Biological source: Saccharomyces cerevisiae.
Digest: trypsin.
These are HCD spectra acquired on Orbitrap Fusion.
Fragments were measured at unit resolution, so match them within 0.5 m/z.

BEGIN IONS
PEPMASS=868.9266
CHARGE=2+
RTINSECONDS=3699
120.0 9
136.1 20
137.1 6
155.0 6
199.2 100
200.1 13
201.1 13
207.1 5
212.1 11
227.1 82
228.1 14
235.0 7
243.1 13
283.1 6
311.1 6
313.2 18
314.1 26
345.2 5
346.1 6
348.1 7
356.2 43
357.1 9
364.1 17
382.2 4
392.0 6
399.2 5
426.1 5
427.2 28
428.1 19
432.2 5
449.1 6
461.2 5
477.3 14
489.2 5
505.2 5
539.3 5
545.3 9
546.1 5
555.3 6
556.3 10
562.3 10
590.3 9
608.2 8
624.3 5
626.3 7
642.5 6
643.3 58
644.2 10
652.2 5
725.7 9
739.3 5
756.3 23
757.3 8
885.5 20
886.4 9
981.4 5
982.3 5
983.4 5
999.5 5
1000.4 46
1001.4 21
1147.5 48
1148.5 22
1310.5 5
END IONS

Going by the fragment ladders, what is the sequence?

Precursor m/z = 868.9266, charge = 2+, neutral mass = 1735.839 Da.

y series (read from the C-terminus; start 19.018, water plus a proton):
y 155.0: +136.0 = an unresolved gap
y 212.1: +57.1 = G
y 313.2: +101.1 = T
y 556.3: +243.1 = a gap that could be D + K/Q, or E + N, or G + W, or R + S
y 643.3: +87.0 = S
y 756.3: +113.0 = L/I
y 885.5: +129.2 = E
y 1000.4: +114.9 = D
y 1147.5: +147.1 = F
y 1310.5: +163.0 = Y
Last y -> MH+ (whole peptide): 426.3 = an unresolved gap

b series | from N-terminus | start H+ (1.007):
b2 227.1: +226.1 = a gap that could be E + P, or L/I + L/I
b3 356.2: +129.1 = E
b4 427.2: +71.0 = A
b5 590.3: +163.1 = Y
b 981.4: +391.1 = an unresolved gap

So far the sequence reads {226.1}EAYFDELS{243.1}TG{136.0}, with masses in place of the unread parts. Mass does not tell L from I, so L stands for either.

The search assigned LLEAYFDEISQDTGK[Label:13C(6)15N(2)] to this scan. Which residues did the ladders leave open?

226.1 = LL (calculated 226.168)
243.1 = QD (calculated 243.086)
136.0 = K[Label:13C(6)15N(2)] (calculated 136.109)
Whole peptide: calculated 1735.840 Da, measured 1735.839.

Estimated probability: 0.99
Assignments: 155.0 -> y1, 212.1 -> y2, 313.2 -> y3, 556.3 -> y5, 643.3 -> y6, 756.3 -> y7, 885.5 -> y8, 1000.4 -> y9, 1147.5 -> y10, 1310.5 -> y11, 227.1 -> b2, 356.2 -> b3, 427.2 -> b4, 590.3 -> b5, 981.4 -> b8, 539.3 -> y5-NH3, 626.3 -> y6-NH3, 739.3 -> y7-NH3, 982.3 -> y9-H2O, 199.2 -> a2, 399.2 -> a4, 562.3 -> a5, 120.0 -> F immonium, 136.1 -> Y immonium, 357.1 -> b3 isotope, 644.2 -> y6 isotope, 757.3 -> y7 isotope, 886.4 -> y8 isotope, 1001.4 -> y9 isotope, 1148.5 -> y10 isotope